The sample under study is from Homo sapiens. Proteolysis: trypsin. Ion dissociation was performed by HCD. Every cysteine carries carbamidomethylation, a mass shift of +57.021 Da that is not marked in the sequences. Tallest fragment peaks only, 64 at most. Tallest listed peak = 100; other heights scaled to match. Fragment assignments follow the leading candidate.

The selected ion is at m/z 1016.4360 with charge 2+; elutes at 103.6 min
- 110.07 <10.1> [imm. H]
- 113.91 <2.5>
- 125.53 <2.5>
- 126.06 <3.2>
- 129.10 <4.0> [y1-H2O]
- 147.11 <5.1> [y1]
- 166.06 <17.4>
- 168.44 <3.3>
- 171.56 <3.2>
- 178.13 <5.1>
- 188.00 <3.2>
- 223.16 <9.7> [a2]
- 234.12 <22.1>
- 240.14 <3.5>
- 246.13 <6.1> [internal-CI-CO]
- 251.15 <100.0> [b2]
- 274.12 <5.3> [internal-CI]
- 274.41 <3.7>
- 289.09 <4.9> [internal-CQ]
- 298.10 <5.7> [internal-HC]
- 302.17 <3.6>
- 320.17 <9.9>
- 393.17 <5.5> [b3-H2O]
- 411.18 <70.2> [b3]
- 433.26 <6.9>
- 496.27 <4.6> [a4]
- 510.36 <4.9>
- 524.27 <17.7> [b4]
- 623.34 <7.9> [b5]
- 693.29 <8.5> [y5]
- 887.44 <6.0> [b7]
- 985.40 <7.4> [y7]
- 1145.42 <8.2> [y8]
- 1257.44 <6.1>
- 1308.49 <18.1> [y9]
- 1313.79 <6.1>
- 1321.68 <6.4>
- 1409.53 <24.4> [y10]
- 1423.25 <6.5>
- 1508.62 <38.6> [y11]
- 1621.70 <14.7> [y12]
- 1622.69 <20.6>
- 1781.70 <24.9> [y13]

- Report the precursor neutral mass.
  2030.857 Da = 2 × (m/z − 1.00728).

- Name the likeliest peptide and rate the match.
  LHCIVTYCEYCQEEK
Confidence in the match: very strong, 99%
Close rivals: none

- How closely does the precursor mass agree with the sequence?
  The theoretical value, m/z 1016.4341, yields a relative error of +1.9 ppm.